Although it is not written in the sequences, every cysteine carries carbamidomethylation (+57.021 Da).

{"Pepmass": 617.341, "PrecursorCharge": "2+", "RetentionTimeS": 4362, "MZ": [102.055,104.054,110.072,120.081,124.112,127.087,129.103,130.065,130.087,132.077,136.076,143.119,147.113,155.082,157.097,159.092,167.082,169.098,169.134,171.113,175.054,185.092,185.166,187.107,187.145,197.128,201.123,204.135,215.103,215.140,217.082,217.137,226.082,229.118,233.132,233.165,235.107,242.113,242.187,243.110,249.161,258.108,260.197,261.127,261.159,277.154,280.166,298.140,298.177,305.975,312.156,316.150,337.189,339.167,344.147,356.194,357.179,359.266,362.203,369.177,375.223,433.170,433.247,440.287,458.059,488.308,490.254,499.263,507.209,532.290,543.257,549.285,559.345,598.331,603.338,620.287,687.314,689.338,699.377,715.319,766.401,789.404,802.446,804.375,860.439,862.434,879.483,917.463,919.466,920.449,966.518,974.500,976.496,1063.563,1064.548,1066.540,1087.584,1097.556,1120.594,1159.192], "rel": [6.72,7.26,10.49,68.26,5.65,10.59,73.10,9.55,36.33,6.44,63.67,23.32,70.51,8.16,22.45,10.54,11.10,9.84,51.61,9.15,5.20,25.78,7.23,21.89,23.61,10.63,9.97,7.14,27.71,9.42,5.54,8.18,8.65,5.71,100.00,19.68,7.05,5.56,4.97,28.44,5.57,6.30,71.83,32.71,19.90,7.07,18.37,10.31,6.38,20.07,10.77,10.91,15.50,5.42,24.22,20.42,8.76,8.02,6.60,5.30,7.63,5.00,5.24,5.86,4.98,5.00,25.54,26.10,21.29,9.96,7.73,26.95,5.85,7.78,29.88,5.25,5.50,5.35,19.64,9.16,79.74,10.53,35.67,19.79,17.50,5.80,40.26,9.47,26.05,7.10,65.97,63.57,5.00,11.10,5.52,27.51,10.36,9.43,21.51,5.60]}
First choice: LGPSLYIDDIK
Confidence: 0.99
Chemical formula: C57H92N12O18
Share of listed intensity explained: 43%
Bonds covered: 10 of 10
Protein match: Metallo-hydrolase/oxidoreductase (CD630_06920, Q189N7)
Position in protein: 37-47
Organism: Clostridioides difficile
Observed mass: 1232.667 Da
Order not shown by the fragments: none
Assignments: y1-H2O = 129.10; y1-NH3 = 130.09; Imm-Y = 136.08; a2 = 143.12; y1 = 147.11; b2 = 171.11; GPS internal = 242.11; y2-H2O = 242.19; y2 = 260.20; PSL-H2O internal = 280.17; PSL internal = 298.18; b4-H2O = 337.19; IDD internal = 344.15; y3 = 375.22; y4 = 490.25; YIDD internal = 507.21; y9^2 = 532.29; y5 = 603.34; y6 = 766.40; y7 = 879.48; y8 = 966.52; b9 = 974.50; y9 = 1063.56; b10 = 1087.58; y10 = 1120.59
Further peaks fit a co-eluting peptide: M(ox)LGDWGAEVIK (2+), giving b2 = 261.13; y3 = 359.27; y4 = 488.31; y5 = 559.35; y7 = 802.45

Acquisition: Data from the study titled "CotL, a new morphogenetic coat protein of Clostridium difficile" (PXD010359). The sample is from Clostridioides difficile 630. The sample: strain: 630; material: spores; extract: total spore proteins, urea 8 M. The protease here was trypsin. Setup: Q Exactive HF, HCD.